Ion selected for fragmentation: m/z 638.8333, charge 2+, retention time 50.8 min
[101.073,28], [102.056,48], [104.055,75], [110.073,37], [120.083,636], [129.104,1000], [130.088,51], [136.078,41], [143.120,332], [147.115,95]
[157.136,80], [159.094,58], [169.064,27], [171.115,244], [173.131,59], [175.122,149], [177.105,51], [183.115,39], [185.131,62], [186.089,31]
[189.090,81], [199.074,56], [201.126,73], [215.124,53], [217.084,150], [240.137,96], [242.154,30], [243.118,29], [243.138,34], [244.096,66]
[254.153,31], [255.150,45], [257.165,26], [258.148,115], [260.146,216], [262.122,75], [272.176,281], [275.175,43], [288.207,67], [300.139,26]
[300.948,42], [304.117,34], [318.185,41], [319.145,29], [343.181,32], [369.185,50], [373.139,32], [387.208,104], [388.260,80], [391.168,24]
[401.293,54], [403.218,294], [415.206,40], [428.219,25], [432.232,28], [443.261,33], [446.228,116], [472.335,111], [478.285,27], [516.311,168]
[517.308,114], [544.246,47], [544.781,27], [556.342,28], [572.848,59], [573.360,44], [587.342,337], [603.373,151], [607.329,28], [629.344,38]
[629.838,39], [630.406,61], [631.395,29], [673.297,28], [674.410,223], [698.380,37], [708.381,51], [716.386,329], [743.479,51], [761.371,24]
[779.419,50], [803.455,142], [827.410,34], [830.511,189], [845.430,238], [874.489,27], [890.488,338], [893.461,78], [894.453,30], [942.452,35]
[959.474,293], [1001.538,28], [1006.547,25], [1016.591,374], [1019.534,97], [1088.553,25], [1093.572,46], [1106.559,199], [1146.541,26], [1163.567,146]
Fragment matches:
  175.122 y1
  272.176 y2
  403.218 y3
  587.342 y5
  716.386 y6
  845.430 y7
  959.474 y8
  1163.567 y10
  171.115 b2
  318.185 b3
  432.232 b4
  255.150 y2-NH3
  698.380 y6-H2O
  942.452 y8-NH3
  1146.541 y10-NH3
  415.206 b4-NH3
  544.246 b5-NH3
  673.297 b6-NH3
  143.120 a2
  319.145 GFN internal
  373.139 NEE internal
  391.168 FNE internal
  102.056 imm. E
  104.055 imm. M
  120.083 imm. F
Candidates, best first:
1. LGFNEEAIMPR, firm
Molecular formula: C56H89N15O17S
Theoretical neutral mass: 1275.6282 Da
Intensity explained: 37%
Backbone bonds with an ion: 9 of 10
From protein: GNAT family protein (RAK27_10820, A0AAW9K350)
Species: Carnobacterium maltaromaticum
Measured neutral mass: 1275.652 Da
Residues whose order the peaks leave open: A7-I8
Probable co-eluting peptide: MKWSLLELQK/2 at m/z 638.37, with y1 147.115, b2 260.146, y2 275.175, y3 388.260, b3 446.228, y4 517.308, y6 743.479, y7 830.511, y8 1016.591

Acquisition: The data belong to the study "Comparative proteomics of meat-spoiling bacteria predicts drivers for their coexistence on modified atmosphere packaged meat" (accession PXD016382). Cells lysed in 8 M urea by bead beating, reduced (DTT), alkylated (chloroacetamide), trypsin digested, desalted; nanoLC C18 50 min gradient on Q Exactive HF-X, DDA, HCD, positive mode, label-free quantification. Sample conditions: material: bacterial cells; medium: meat simulation medium; time: exponential growth phase. Cleavage enzyme: trypsin. Peptides were fragmented with HCD and the spectra were recorded on Q Exactive HF-X.